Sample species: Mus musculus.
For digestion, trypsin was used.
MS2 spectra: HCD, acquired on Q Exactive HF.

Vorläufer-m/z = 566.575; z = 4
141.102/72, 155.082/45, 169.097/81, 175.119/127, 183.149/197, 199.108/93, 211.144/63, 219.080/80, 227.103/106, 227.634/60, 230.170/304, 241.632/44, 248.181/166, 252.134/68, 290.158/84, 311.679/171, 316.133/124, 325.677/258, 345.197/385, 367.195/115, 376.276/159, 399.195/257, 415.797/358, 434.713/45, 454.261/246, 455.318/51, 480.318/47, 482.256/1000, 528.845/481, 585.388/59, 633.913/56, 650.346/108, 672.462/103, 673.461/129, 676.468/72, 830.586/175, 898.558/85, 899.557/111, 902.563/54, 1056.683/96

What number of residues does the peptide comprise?
Peptide length = 14 residues.

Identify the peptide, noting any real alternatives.
[+229.1629]-DHPAM[+15.9949]AEPLPEPK[+229.1629]K[+229.1629]
Est. probability: 0.99

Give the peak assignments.
141.102  int(PA-CO)
169.097  int(PA)
183.149  int(PL-CO)
199.108  int(EP-CO)
211.144  int(PL)
219.080  int(AM[+15.9949])
227.103  int(EP)
230.170  whole tag
241.632  b2²⁺
290.158  b3²⁺
316.133  int(PAM[+15.9949])
325.677  b4²⁺
345.197  b1
376.276  y1
399.195  b5²⁺
415.797  y3²⁺
434.713  b6²⁺
454.261  a2
455.318  int(PK[+229.1629])
480.318  y4²⁺
482.256  b2
528.845  y5²⁺
585.388  y6²⁺
633.913  y7²⁺
650.346  b4
830.586  y3
1056.683  y5

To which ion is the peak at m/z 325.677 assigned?
m/z 325.677 is labelled b4²⁺, which refers to the first 4 residues (DHPA), charge 2+.

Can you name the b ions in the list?
b1, b2, b3, b4, b5 and b6.

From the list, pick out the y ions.
y1, y3, y4, y5, y6 and y7.

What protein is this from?
Ras/Rap GTPase-activating protein SynGAP (Syngap1, F6SEU4), residues 1273 to 1286.